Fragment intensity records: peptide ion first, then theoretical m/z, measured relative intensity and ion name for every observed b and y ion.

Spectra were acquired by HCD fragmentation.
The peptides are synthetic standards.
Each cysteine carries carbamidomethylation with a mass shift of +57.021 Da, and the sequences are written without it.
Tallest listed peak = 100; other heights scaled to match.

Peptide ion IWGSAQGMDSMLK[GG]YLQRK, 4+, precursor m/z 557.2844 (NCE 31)
147.113 6% <y1>
300.171 14% <b2>
303.214 8% <y2>
431.272 8% <y3>
444.224 7% <b4>
475.283 7% <y6^2>
509.599 2% <y11^3>
515.261 12% <b5>
531.825 14% <y7^2>
544.357 7% <y4>
597.345 12% <y8^2>
640.861 36% <y9^2>
643.320 3% <b6>
694.008 4% <b17^3>
698.374 100% <y10^2>
700.341 12% <b7>
705.015 2% <y17^3>
707.420 17% <y5>
763.895 19% <y11^2>
792.405 94% <y12^2>
856.435 7% <y13^2>
891.953 4% <y14^2>
949.558 9% <y6>
963.980 5% <y16^2>
1062.642 4% <y7>

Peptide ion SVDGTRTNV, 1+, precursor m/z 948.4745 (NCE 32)
187.108 1% <b2>
232.129 2% <y2>
333.177 1% <y3>
460.204 2% <b5>
489.278 2% <y4>
616.305 8% <b6>
647.347 100% <y6>
717.353 2% <b7>
762.374 3% <y7>
831.396 5% <b8>

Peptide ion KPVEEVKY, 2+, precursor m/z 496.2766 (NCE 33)
182.081 63% <y1>
226.155 12% <b2>
310.176 45% <y2>
325.223 18% <b3>
383.703 3% <y6^2>
405.740 5% <b7^2>
409.245 15% <y3>
432.229 28% <y7^2>
454.266 10% <b4>
538.287 10% <y4>
583.309 35% <b5>
667.330 15% <y5>
682.377 100% <b6>
766.398 20% <y6>
810.472 18% <b7>
863.451 63% <y7>

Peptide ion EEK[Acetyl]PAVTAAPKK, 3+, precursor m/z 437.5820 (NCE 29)
147.113 16% <y1>
186.634 2% <y3^2>
222.152 5% <y4^2>
257.671 5% <y5^2>
259.092 2% <b2>
275.208 11% <y2>
299.148 4% <b5^2>
308.195 24% <y6^2>
357.729 2% <y7^2>
372.261 97% <y3>
393.248 1% <y8^2>
429.198 34% <b3>
441.774 60% <y9^2>
443.298 55% <y4>
514.335 63% <y5>
526.251 6% <b4>
526.827 15% <y10^2>
597.288 19% <b5>
615.382 100% <y6>
696.356 9% <b6>
714.451 23% <y7>
785.488 13% <y8>
882.541 6% <y9>

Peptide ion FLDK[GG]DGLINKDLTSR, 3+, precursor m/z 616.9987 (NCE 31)
175.119 4% <y1>
261.160 13% <b2>
360.206 3% <y6^2>
363.199 4% <y3>
376.187 4% <b3>
417.227 11% <y7^2>
473.769 6% <y8^2>
476.283 12% <y4>
558.822 16% <y10^2>
591.310 22% <y5>
616.336 30% <y11^2>
618.325 3% <b4>
687.357 2% <b11^2>
719.405 10% <y6>
733.352 4% <b5>
737.405 24% <y12^2>
790.373 1% <b6>
794.422 2% <b13^2>
794.918 100% <y13^2>
833.448 18% <y7>
851.460 24% <y14^2>
903.457 7% <b7>
946.532 8% <y8>
1016.541 4% <b8>
1059.616 1% <y9>
1116.637 6% <y10>
1231.664 4% <y11>

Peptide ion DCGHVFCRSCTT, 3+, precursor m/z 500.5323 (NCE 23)
120.066 54% <y1>
221.113 12% <y2>
276.065 16% <b2>
285.110 3% <b5^2>
358.645 3% <b6^2>
392.657 1% <y6^2>
466.192 3% <y7^2>
468.176 2% <y4>
470.145 6% <b4>
515.726 1% <y8^2>
516.711 7% <b8^2>
560.227 6% <b9^2>
569.214 7% <b5>
612.766 57% <y10^2>
624.277 3% <y5>
640.242 57% <b10^2>
690.766 100% <b11^2>
692.781 6% <y11^2>
716.282 1% <b6>
784.308 7% <y6>
931.376 4% <y7>
1030.444 1% <y8>